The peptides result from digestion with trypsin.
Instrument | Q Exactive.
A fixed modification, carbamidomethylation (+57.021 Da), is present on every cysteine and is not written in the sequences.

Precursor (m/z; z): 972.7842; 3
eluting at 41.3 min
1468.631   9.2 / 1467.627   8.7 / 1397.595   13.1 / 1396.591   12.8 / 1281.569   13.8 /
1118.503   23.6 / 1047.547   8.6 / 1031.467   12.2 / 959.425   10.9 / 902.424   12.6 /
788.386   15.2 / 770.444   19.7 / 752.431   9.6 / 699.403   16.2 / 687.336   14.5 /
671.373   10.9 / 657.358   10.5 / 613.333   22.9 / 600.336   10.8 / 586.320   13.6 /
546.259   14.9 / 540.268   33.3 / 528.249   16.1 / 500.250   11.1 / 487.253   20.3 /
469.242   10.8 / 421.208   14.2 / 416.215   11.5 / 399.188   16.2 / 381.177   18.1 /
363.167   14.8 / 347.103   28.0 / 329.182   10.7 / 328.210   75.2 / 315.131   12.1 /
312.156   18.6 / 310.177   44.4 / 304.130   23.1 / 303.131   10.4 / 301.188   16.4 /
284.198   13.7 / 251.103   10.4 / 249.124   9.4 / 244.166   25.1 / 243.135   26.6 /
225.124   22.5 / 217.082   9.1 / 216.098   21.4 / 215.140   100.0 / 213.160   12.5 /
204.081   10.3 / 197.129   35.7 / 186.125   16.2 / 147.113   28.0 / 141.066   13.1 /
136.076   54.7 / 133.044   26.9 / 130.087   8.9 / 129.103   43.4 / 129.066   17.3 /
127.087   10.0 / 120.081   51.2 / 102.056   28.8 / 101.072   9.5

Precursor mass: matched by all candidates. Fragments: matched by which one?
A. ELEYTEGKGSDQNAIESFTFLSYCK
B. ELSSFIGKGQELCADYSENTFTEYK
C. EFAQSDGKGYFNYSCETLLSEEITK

The answer is B. b and y ion matches: 3 for A, 13 for B and 1 for C.

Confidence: 99%
Ions assigned: 147.113 (y1) | 310.177 (y2) | 540.268 (y4) | 687.336 (y5) | 788.386 (y6) | 902.424 (y7) | 1031.467 (y8) | 1118.503 (y9) | 1281.569 (y10) | 1396.591 (y11) | 1467.627 (y12) | 243.135 (b2) | 1047.547 (b10) | 129.103 (y1-H2O) | 130.087 (y1-NH3) | 421.208 (y3-H2O) | 225.124 (b2-H2O) | 312.156 (b3-H2O) | 399.188 (b4-H2O) | 546.259 (b5-H2O) | 102.056 (a1) | 215.140 (a2) | 186.125 (int GK) | 216.098 (int NT) | 217.082 (int SE) | 249.124 (int TF) | 251.103 (int YS) | 315.131 (int GQE) | 347.103 (int CAD) | 363.167 (int NTF) | 101.072 (Imm-Q) | 120.081 (Imm-F) | 133.044 (Imm-C(cam)) | 136.076 (Imm-Y) | 1397.595 (y11 iso1) | 1468.631 (y12 iso1)